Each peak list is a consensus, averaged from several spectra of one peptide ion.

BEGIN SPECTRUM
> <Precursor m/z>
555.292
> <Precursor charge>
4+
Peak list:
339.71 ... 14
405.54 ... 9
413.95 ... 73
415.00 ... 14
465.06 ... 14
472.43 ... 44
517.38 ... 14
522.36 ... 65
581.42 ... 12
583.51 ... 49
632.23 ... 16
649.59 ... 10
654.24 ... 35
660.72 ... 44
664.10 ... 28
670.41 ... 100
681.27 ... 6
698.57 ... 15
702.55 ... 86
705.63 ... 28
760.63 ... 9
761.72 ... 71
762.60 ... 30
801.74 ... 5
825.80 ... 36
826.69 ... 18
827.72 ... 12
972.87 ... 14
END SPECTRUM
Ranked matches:
1. IKKPNS(ph)KEEEEINQPVKK (confidence 99%)
Theoretical neutral mass: 2217.1406 Da; Explained intensity: 44%; Bonds covered: 6 of 17
Peak assignments:
- y7(2+), 413.95
- y10(3+) +EEE, 405.54
- y17(3+), 702.55
- b5, 581.42
- b10(2+), 632.23
- b11(3+) +E, 465.06
- b16(2+), 972.87
- b13-98(2+), 761.72
- b14-98(2+), 825.80
- b10-98(2+) or b14(3+), 583.51

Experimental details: Species of origin: Plasmodium falciparum. Note that fragmentation was by CID. The fragment scans are low resolution (about ±0.5 m/z).